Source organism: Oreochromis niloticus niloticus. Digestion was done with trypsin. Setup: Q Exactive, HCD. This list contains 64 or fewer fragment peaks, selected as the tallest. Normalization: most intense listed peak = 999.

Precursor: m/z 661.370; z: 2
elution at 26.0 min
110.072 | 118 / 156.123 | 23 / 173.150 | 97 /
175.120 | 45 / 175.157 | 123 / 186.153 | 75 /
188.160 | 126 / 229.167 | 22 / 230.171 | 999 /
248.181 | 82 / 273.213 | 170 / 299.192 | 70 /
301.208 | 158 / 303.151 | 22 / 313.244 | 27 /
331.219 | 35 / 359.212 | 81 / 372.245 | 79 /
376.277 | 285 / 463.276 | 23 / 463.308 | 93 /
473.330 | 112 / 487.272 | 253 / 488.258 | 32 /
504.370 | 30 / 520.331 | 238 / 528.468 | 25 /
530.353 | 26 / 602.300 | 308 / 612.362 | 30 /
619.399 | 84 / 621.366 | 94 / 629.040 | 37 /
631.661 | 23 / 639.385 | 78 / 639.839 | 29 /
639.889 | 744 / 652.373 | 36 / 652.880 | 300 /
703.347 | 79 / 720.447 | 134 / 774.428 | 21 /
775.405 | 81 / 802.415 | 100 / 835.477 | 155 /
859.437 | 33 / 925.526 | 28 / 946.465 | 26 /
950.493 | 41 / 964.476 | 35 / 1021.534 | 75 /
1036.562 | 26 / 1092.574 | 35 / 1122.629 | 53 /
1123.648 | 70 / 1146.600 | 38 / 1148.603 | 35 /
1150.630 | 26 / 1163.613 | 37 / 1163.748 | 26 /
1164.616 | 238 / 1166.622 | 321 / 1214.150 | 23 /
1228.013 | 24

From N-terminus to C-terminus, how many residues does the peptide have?
The peptide is 9 residues long.

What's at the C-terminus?
Lysine [K].

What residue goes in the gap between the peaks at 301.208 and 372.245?
The difference is 71.037, which corresponds to alanine (A), residue mass 71.037.

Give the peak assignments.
{"230.171": "intact tag", "273.213": "a1", "301.208": "b1", "372.245": "b2", "376.277": "y1", "463.308": "y2", "487.272": "b3", "520.331": "y3", "602.300": "b4", "619.399": "y4", "652.373": "precursor-H2O 2+", "703.347": "b5", "720.447": "y5", "802.415": "b6", "835.477": "y6", "859.437": "b7", "946.465": "b8", "950.493": "y7", "1021.534": "y8"}

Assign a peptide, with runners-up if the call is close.
[+229.1629]-AADDTVGSK[+229.1629] (prob. 0.99)

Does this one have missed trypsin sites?
No missed cleavages.